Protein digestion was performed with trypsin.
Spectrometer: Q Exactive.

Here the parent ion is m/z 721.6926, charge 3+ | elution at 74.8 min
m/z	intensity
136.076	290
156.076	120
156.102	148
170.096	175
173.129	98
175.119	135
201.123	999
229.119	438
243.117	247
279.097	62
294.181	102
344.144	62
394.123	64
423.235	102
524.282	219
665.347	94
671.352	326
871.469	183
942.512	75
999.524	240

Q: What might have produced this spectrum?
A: DILDDYVTTQGASLFTFTR - almost certain, 99%

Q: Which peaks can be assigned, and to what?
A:
a2: 201.123
b2: 229.119
y5: 671.352
immonium Y: 136.076
y9: 999.524
y4: 524.282
y7: 871.469
y1: 175.119
y3: 423.235
y12^2: 665.347
y8: 942.512
int DDY: 394.123
int LDD: 344.144
int DY: 279.097

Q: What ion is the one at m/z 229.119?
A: m/z 229.119: b2, the first 2 residues (DI), charge 1+.

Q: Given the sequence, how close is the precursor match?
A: Error +1.3 ppm vs. calculated m/z 721.6917.